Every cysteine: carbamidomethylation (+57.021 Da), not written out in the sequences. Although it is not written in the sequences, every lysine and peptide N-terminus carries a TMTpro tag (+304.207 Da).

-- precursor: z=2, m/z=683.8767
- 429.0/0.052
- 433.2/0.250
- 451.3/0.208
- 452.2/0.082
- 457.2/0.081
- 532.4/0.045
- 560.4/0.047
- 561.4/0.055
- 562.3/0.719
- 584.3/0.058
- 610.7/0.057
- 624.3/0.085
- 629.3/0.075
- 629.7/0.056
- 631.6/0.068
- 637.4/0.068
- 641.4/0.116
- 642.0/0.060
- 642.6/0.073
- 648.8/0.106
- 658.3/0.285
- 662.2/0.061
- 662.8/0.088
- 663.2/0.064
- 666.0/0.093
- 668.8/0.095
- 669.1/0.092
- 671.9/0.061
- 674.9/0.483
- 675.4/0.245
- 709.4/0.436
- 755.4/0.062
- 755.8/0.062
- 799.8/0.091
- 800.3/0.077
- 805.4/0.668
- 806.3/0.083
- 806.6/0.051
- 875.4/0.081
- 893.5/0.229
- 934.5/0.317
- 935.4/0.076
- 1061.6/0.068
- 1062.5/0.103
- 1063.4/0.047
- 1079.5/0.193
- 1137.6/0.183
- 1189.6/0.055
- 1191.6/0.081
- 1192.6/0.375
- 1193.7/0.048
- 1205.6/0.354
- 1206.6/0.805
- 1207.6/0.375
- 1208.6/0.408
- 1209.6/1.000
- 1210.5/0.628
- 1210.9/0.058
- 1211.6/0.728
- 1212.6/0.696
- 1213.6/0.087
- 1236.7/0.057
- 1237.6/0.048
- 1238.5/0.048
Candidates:
1) QEFPSWLR - 99%
Chemical formula: C58[13C]7H96N14[15N]2O16 | Matched intensity: 37% | Cleavages seen: 7 of 7 | Protein match: Uncharacterized protein (KY5_1369c, A0A291Q4F8) | Protein's organism: Streptomyces formicae | Measured neutral mass: 1365.739 Da
Fragment matches: b1 at 433.2, y3-NH3 at 457.2, y4 at 561.4, b2 at 562.3, y5-NH3 at 641.4, y5 at 658.3, prec-H2O++ at 674.9, b3 at 709.4, y6 at 805.4, y6 isotope at 806.3, b5-H2O at 875.4, b5 at 893.5, y7 at 934.5, y7 isotope at 935.4, b6-H2O at 1061.6, b6-NH3 at 1062.5, b6-NH3 isotope at 1063.4, b6 at 1079.5, b7 at 1192.6, b7 isotope at 1193.7

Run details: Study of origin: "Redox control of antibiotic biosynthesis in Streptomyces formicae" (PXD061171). Sampled organism(s): Streptomyces formicae. Peptides were generated by digestion with trypsin. For these measurements the instrument was Orbitrap Eclipse and fragmentation was done by CID. MS2 resolution: low (0.5 m/z tolerance).